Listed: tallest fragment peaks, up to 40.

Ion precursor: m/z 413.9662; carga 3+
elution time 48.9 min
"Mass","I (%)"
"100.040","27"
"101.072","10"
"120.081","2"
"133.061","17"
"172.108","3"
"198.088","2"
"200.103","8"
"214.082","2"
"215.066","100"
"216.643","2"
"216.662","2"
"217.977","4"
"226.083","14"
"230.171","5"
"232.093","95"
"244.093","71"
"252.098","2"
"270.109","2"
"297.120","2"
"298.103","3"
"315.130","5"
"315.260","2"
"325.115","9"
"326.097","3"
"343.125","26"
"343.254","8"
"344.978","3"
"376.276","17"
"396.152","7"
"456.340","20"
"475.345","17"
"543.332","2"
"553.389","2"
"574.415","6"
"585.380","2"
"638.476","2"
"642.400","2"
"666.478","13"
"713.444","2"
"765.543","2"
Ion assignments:
ion	m/z
y1 +K(+229.16)	376.276
y2 +V	475.345
y3 +V	574.415
b1 +(+229.16)-I	343.254
b2 +I	456.340
b3 +P	553.389
b4 +L	666.478
b5 +V	765.543
a1	315.260
tag ion	230.171
First choice: (+229.16)-IIPLVVK(+229.16) [fairly confident]; or (+229.16)-LIPLVVK(+229.16) [doubtful]
Theoretical neutral mass: 1238.8732 Da; Explained intensity: 17%; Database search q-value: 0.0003; Precursor neutral mass: 1238.877 Da; Order not shown by the fragments: none

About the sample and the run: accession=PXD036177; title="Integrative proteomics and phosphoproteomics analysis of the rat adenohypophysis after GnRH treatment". Sampled organism(s): Rattus norvegicus. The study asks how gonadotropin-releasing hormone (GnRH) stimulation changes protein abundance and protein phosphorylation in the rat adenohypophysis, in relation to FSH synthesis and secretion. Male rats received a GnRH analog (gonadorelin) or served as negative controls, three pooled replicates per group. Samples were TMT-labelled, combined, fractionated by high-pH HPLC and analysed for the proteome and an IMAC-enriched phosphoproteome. Recorded for this sample: material: adenohypophysis; multiplexed conditions: negative control and GnRH (gonadorelin) treated. Digestion enzyme: trypsin. Tandem mass spectra were obtained on Q Exactive HF by means of HCD fragmentation.